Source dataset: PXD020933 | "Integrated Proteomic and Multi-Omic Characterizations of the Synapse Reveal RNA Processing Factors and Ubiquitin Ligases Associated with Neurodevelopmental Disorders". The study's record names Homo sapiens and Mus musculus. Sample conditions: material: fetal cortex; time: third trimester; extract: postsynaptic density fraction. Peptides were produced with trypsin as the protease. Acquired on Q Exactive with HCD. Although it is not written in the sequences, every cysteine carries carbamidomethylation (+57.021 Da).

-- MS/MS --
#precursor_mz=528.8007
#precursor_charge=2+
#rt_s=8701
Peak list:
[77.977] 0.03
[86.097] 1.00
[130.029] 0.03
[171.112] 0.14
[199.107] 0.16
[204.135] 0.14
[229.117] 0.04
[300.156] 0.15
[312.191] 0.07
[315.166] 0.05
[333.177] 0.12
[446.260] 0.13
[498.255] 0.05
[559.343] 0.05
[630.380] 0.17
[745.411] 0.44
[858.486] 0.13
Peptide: [+27.9949]-AVLDALLEGK (0.90)
Molecular formula: C47H81N11O16 | Monoisotopic mass: 1055.5863 Da | Mass error: +0.5 ppm | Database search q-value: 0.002 | Measured neutral mass: 1055.587 Da
What each peak is:
L/I immonium 86.097
y7 745.411
y6 630.380
b2 199.107
internal-LDA 300.156
y2 204.135
a2 171.112
y8 858.486
y4 446.260
y3 333.177
b3 312.191
b5 498.255
y3-H2O 315.166
y5 559.343
internal-LD 229.117